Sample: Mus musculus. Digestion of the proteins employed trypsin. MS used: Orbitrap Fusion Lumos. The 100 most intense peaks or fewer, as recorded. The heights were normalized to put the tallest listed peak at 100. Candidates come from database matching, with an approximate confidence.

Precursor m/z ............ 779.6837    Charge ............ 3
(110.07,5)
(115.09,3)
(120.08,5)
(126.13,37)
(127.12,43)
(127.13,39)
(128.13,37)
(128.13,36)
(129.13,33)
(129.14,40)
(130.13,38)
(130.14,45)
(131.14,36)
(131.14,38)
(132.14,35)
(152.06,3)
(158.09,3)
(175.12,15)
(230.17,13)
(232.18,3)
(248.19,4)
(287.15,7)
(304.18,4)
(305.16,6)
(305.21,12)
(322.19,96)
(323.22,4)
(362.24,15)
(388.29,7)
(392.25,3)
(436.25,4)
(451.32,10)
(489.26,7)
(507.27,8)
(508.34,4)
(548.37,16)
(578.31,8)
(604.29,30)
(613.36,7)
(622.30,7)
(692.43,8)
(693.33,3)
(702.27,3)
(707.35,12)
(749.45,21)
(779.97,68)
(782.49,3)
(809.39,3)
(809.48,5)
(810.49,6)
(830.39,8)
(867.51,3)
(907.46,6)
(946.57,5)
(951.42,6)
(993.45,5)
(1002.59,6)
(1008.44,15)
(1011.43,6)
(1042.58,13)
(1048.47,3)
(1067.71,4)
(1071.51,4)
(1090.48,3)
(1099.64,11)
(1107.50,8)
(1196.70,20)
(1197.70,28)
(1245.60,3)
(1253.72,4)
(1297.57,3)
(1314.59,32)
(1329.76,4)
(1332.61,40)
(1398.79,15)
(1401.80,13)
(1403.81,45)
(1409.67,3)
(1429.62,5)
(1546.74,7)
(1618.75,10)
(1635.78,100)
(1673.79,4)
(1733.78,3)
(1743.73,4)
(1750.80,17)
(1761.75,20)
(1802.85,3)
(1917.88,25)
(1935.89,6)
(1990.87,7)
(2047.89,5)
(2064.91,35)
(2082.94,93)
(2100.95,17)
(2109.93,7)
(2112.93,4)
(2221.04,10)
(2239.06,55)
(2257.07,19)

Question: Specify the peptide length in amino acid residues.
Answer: Residue count: 15.

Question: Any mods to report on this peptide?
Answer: Yes, modified as follows: a TMTpro tag on the N-terminus and phosphorylation on S1.

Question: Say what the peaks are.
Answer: y1 +R at 175.12 | y2 +F at 322.19 | y5 +QQD at 693.33 | y6 +H at 830.39 | y7 +Y at 993.45 | y8 +N at 1107.50 | y10 +PQ at 1332.61 | y12 +FR at 1635.78 | y13 +D at 1750.80 | b3 +(tmtpro)-S(ph)DD at 702.27 | y1-NH3 at 158.09 | y2-H2O at 304.18 | y2-NH3 at 305.16 | y8-NH3 at 1090.48 | y10-H2O at 1314.59 | y12-NH3 at 1618.75 | y12-H2O^2 at 809.39 | y13-NH3 at 1733.78 | b2-H3PO4 at 489.26 | b3-H3PO4 at 604.29 | b5-H3PO4 at 907.46 | b9-H3PO4 at 1409.67 | b10-H3PO4 at 1546.74 | b12-H3PO4 at 1802.85 | b13-H3PO4 at 1917.88 | Imm-H at 110.07 | Imm-F at 120.08 | intact tag at 305.21 | reporter at 126.13 | reporter at 127.12 | reporter at 127.13 | reporter at 128.13 | reporter at 128.13 | reporter at 129.13 | reporter at 129.14 | reporter at 130.13 | reporter at 130.14 | reporter at 131.14 | reporter at 131.14 | reporter at 132.14

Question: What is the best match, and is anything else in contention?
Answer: (tmtpro)-S(ph)DDFRPQNYHQQDFR
Confidence: high

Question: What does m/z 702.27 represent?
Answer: The peak at m/z 702.27 comes from b3, that is, the first 3 residues (SDD), charge 1+.